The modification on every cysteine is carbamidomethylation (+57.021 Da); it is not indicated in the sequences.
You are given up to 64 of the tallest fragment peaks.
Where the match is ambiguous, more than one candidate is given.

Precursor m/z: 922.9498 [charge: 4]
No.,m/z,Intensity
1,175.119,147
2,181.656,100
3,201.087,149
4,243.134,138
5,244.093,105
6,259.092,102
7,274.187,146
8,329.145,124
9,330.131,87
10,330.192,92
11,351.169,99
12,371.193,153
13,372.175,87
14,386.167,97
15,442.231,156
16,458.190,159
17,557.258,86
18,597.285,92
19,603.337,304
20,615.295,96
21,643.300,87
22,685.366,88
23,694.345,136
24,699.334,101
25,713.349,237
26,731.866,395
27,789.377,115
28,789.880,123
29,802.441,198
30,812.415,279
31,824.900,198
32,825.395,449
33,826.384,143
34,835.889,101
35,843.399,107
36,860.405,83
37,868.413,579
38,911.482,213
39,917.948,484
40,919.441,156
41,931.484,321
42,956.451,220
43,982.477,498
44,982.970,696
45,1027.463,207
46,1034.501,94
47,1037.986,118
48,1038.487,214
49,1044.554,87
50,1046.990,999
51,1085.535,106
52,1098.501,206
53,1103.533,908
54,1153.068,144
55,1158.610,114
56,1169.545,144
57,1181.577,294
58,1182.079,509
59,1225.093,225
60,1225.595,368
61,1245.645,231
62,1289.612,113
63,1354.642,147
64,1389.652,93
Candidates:
#1 AAIDAGDVVVAEESGVIEEVSADYITVMHDNGTRR: 0.99
Mods: none | Monoisotopic mass: 3687.7686 Da | Intensity explained: 69% | Cleavages seen: 20 of 34 | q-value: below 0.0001 | Protein's organism: Mycobacterium tuberculosis | Precursor neutral mass: 3687.770 Da
Ions assigned: y18^2 (1046.990), y19^2 (1103.533), y17^2 M+1 (982.970), y15^2 (868.413), y21^2 M+1 (1182.079), y17^2 (982.477), y16^2 (917.948), y12^2 (731.866), y22^2 M+1 (1225.595), y5 (603.337), y21^2 (1181.577), b9 (812.415), b8 (713.349), y22^2 (1225.093), y18-NH3^2 (1038.487), b10 (911.482), y14^2 (824.900), b5 (442.231), b4 (371.193), internal AE (201.087), y1 (175.119), y20^2 (1153.068), y10-NH3 (1169.545), internal IE (243.134), y13^2 M+1 (789.880), y18-H2O^2 (1037.986), y13^2 (789.377), y23^2 (1289.612), y9 (1085.535), internal DAG (244.093), internal EE (259.092), y6-NH3^2 (351.169), y25^2 (1389.652), internal IEE (372.175), internal AEE (330.131)
Probable co-eluting peptide: WANATADLLEAEADQAAAMMTLEM(+15.99)GK, charge 3, m/z 923.42; its peaks: y6 (694.345), b8 (843.399), y9 (1027.463), y10 (1098.501)

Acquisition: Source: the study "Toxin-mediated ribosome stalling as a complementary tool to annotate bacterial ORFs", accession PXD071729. The sample material stems from Mycobacterium tuberculosis H37Rv. Digestion of the proteins employed trypsin. The peptides were measured on Orbitrap Eclipse.